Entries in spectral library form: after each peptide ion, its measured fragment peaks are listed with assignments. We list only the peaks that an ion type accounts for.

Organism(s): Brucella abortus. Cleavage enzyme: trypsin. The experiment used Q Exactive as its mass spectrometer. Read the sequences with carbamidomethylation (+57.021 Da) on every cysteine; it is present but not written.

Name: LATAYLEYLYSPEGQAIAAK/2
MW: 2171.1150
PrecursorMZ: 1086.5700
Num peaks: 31
136.076 55 imm Y
185.129 56 b2
218.150 67 y2
268.167 186 b3-H2O
277.157 81 internal YL
286.176 100 b3
289.187 242 y3
339.203 107 b4-H2O
402.270 74 y4
406.200 98 internal YLE
407.195 69 internal ATAY
449.240 77 internal TAYL
473.308 95 y5
492.284 72 a5
502.266 111 b5-H2O
520.276 165 b5
596.307 184 internal PEGQAI
615.352 64 b6-H2O
633.366 60 b6
658.390 216 y7
744.398 86 b7-H2O
762.404 72 b7
884.487 763 y9
907.461 66 b8-H2O
925.463 98 b8
971.519 988 y10
1134.587 999 y11
1247.672 353 y12
1410.751 353 y13
1539.782 319 y14
1652.839 186 y15
Match confidence: 98%

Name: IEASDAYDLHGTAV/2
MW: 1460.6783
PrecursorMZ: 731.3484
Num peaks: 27
136.076 93 imm Y
159.077 37 internal AS
173.093 30 internal TA
189.124 24 y2
203.066 28 internal SD
215.140 999 a2
243.135 928 b2
251.151 26 internal LH
274.104 103 internal ASD
314.172 118 b3
350.133 31 internal DAY
466.242 32 y5-H2O
484.254 301 y5
529.243 26 internal YDLH
579.329 32 y6-H2O
597.338 161 y6
712.366 134 y7
857.413 31 y8-H2O
875.430 140 y8
946.466 177 y9
1043.485 30 y10-H2O
1061.490 145 y10
1130.512 67 y11-H2O
1148.521 229 y11
1219.563 465 y12
1330.593 25 y13-H2O
1348.609 120 y13
Match confidence: 99%

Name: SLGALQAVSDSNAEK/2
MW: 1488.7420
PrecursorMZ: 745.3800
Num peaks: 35
129.103 33 y1-H2O
147.114 26 y1
171.114 49 internal LG
173.129 548 a2
200.104 43 internal QA
201.124 306 b2
240.135 53 b3-H2O
242.150 282 internal LQ
258.146 619 b3
301.188 177 a4
311.172 282 b4-H2O
313.188 108 internal ALQ
329.183 550 b4
347.194 91 y3
370.209 31 internal GALQ
414.272 132 a5
424.255 111 b5-H2O
442.266 142 b5
461.235 51 y4
515.744 34 y10-H2O^2+
548.267 290 y5
641.359 42 b7
645.291 39 y6-H2O
663.294 150 y6
750.321 835 y7
849.397 667 y8
902.422 54 y9-H2O
920.433 999 y9
1030.485 96 y10-H2O
1031.466 466 y10-NH3
1048.491 551 y10
1161.582 308 y11
1232.625 32 y12
1272.608 44 y13-NH3
1289.638 198 y13
Match confidence: 99%